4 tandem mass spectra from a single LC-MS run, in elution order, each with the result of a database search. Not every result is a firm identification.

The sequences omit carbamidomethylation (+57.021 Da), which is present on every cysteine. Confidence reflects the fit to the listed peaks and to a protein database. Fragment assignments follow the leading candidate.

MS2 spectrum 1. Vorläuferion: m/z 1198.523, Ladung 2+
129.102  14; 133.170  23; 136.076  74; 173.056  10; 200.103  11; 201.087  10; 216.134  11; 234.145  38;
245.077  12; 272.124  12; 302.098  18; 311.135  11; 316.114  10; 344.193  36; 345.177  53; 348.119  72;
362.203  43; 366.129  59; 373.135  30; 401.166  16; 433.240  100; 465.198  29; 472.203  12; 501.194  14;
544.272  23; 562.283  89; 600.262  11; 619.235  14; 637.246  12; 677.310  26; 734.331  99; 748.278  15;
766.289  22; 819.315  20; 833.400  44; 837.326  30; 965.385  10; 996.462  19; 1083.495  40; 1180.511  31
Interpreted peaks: none made
Leading candidate: no peptide assigned

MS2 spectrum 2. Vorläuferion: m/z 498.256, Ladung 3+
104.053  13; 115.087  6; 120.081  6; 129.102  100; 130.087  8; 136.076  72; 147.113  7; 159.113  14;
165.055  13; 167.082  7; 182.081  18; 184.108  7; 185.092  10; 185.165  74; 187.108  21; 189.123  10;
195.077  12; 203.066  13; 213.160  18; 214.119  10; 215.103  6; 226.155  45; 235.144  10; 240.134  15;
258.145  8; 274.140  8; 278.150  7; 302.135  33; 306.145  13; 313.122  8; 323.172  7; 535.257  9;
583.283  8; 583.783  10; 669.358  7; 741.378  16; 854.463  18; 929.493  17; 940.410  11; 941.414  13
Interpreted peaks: none made
Leading candidate: none found

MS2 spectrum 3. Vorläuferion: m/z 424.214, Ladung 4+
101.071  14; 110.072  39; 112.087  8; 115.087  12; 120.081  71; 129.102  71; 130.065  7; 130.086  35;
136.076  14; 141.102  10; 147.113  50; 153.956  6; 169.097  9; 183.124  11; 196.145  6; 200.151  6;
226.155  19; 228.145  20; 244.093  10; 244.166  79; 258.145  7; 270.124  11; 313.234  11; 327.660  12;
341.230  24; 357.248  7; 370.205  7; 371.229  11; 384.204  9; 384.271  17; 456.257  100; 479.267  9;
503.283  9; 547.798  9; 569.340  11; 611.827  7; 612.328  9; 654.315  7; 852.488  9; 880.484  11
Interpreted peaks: y1 +K 147.113, y4 +DQI 503.283, b6 612.328, y1-H2O 129.102, y1-NH3 130.086, y3-NH3 371.229, a2 115.087, Imm-Q 101.071, Imm-H 110.072, Imm-F 120.081, Imm-Y 136.076
Leading candidate: AAHGFKGPYDFDQIK [possible, 60%]; other [possible, 40%]
Probably co-isolated: RALDLTMRHQILPK (4+, m/z 423.75): b2 228.145, y2 244.166, b3 341.230, y3 357.248, b4 456.257, b5 569.340

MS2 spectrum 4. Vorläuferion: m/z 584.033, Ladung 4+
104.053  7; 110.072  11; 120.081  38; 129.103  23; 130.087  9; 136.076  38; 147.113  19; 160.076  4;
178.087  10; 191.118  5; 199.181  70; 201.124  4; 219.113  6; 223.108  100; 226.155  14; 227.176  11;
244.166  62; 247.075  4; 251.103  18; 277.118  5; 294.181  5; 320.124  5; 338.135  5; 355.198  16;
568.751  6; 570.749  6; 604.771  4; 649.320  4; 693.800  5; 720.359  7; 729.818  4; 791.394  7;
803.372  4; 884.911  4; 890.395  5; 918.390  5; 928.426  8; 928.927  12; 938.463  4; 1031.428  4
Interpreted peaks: none made
Leading candidate: unassigned

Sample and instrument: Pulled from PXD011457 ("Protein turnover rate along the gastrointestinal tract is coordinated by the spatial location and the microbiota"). The sample originates from Mus musculus. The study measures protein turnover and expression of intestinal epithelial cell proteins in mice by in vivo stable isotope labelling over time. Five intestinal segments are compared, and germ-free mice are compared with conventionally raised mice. Peptides were produced with trypsin as the protease. Fragmentation = HCD.